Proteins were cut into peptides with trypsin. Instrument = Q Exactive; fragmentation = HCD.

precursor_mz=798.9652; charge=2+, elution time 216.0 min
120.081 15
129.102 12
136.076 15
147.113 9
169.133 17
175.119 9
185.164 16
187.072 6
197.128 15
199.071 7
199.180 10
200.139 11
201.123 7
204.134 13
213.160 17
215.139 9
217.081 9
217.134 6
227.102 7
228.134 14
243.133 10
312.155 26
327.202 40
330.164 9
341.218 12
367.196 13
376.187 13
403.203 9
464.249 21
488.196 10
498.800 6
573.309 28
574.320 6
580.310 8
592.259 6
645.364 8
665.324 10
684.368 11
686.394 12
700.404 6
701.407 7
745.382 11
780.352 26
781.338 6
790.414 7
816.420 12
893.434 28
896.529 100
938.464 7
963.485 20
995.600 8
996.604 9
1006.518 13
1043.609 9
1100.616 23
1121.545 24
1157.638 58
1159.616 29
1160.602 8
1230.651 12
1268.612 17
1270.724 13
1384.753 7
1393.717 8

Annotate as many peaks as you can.
y1 +R (175.119), y3 +NN (403.203), y5 +GI (573.309), y6 +I (686.394), y8 +PL (896.529), y9 +F (1043.609), y10 +G (1100.616), y11 +G (1157.638), y12 +L (1270.724), y13 +N (1384.753), b2 +VL (213.160), b3 +N (327.202), b7-NH3 (684.368), a2 (185.164), int(LGG) (228.134), int(LNL) (341.218), immonium F (120.081)

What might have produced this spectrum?
VLNLGGFPLIGINNR
Confidence in the match: very strong
Close rivals: none in contention
Likely also present: DTLFDLLDSNPGYK, charge 2, m/z 799.39; its peaks: y1 (147.113), b2 (217.081), b3 (330.164), y3 (367.196), y4 (464.249), b5 (592.259), y6 (665.324), y7 (780.352), y8 (893.434), y9 (1006.518), y10 (1121.545), y11 (1268.612)